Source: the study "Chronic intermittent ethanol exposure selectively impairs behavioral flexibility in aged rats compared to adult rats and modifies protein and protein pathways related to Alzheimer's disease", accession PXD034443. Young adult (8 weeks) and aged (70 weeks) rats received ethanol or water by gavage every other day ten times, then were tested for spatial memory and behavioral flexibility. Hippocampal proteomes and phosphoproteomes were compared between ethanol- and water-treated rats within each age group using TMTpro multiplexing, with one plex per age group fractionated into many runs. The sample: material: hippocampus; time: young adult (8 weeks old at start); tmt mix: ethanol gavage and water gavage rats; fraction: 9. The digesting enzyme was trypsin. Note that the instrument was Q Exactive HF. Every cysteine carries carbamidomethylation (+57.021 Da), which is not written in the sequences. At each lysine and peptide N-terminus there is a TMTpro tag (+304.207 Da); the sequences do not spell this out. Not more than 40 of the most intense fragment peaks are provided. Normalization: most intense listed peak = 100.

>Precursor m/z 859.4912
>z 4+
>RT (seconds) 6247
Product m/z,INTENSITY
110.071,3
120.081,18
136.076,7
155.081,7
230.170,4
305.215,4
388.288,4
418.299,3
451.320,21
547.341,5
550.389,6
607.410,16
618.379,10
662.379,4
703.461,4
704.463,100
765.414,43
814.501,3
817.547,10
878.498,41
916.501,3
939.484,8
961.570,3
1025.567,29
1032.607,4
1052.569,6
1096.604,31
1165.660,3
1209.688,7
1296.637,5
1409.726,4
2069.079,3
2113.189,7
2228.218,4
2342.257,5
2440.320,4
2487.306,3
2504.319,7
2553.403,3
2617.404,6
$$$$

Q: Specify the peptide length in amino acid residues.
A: 22 residues long.

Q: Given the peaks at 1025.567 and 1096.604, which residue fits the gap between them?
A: Peak-to-peak difference 71.037; matches alanine (A), residue mass 71.037.

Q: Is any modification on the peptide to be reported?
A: Yep: oxidation on M4.

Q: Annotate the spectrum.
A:
y1 451.320
y2 550.389
y3 607.410
y4 704.463
y5 817.547
b1 418.299
b2 547.341
b3 618.379
b4 765.414
b5 878.498
b6 1025.567
b7 1096.604
b8 1209.688
b13 2113.189
b14 2228.218
b15 2342.257
b5-CH4SO 814.501
b6-CH4SO 961.570
b7-CH4SO 1032.607
b16-H2O 2487.306
int. PG 155.081
int. NKD 662.379
imm F 120.081
imm Y 136.076
cleaved tag 305.215

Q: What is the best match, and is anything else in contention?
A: LEAM[Oxidation]LFAIDEINKDNYLLPGVK
ID confidence: very strong